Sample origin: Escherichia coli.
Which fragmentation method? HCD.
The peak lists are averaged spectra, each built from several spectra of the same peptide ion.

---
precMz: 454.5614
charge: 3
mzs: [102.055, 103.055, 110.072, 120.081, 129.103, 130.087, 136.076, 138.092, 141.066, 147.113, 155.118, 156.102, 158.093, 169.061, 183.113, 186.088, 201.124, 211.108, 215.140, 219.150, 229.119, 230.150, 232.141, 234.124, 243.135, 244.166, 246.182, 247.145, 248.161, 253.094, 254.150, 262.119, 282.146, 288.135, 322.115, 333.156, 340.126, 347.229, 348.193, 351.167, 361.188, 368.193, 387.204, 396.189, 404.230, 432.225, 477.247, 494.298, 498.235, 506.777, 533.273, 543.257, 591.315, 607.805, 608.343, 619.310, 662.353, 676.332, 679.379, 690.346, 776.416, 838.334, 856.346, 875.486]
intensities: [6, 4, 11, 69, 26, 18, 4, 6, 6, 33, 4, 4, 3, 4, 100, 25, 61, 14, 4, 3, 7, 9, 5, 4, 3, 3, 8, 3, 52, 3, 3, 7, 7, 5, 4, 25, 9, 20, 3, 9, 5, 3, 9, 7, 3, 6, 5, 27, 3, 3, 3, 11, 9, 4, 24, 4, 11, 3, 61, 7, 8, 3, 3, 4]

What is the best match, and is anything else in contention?
FSDHVSDNTIVK (very high)

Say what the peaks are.
147.113  y(1)
246.182  y(2)
776.416  y(7)
875.486  y(8)
506.777  y(9)++
607.805  y(11)++
129.103  y(1)-H2O
130.087  y(1)-NH3
110.072  H immonium
120.081  F immonium

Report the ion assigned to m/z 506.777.
The annotation at m/z 506.777 is y(9)++, which stands for the last 9 residues (HVSDNTIVK), charge 2+.